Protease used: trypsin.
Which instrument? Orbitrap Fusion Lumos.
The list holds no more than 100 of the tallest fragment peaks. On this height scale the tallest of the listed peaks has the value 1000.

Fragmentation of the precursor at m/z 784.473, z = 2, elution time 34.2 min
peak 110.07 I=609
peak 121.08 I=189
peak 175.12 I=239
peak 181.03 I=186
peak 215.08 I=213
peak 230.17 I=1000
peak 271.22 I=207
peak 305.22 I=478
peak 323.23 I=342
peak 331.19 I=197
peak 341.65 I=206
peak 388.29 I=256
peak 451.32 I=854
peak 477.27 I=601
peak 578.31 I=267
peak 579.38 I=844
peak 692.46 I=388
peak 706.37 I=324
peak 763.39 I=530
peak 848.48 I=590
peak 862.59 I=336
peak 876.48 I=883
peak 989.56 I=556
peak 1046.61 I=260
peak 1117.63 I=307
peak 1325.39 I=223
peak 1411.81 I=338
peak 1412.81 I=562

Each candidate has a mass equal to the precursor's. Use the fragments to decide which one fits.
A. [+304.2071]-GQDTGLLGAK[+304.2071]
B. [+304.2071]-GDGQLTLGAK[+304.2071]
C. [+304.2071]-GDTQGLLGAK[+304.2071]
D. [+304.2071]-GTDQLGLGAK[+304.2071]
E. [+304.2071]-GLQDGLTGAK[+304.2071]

C fits best. Ion matches (b and y): 8 for A, 7 for B, 10 for C, 8 for D and 4 for E.

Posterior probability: 0.99
Fragment annotation: 451.32 is y1 | 579.38 is y3 | 692.46 is y4 | 477.27 is b2 | 578.31 is b3 | 706.37 is b4 | 763.39 is b5 | 876.48 is b6 | 989.56 is b7 | 1117.63 is b9 | 848.48 is a6 | 305.22 is intact tag